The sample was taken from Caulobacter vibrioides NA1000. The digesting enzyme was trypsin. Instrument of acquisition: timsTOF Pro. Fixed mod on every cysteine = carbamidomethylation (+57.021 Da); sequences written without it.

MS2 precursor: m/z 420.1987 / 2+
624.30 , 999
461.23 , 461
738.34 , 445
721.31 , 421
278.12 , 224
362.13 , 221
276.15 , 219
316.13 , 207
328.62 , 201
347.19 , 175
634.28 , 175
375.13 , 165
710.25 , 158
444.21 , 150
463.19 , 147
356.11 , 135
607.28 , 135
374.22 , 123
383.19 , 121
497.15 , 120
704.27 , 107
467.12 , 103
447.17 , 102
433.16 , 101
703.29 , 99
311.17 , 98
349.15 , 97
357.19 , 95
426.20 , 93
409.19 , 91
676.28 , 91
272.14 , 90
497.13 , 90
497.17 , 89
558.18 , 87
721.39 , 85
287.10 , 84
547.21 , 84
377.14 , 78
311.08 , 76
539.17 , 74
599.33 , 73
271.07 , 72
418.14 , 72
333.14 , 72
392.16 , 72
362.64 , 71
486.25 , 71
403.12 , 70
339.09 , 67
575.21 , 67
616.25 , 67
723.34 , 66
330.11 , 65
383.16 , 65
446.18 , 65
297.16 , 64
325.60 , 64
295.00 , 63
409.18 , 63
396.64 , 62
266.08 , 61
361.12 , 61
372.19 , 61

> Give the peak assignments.
276.15 → y2
347.19 → y3
349.15 → internal-YNA
362.13 → b3-NH3
444.21 → y4-NH3
461.23 → y4
463.19 → internal-NYNA
547.21 → b5-NH3
607.28 → y5-NH3
624.30 → y5
721.31 → y6-NH3
738.34 → y6

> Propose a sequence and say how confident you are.
TNYNAEK
Estimated confidence: 99%

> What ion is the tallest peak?
m/z 624.30: y5, the last 5 residues (YNAEK), charge 1+.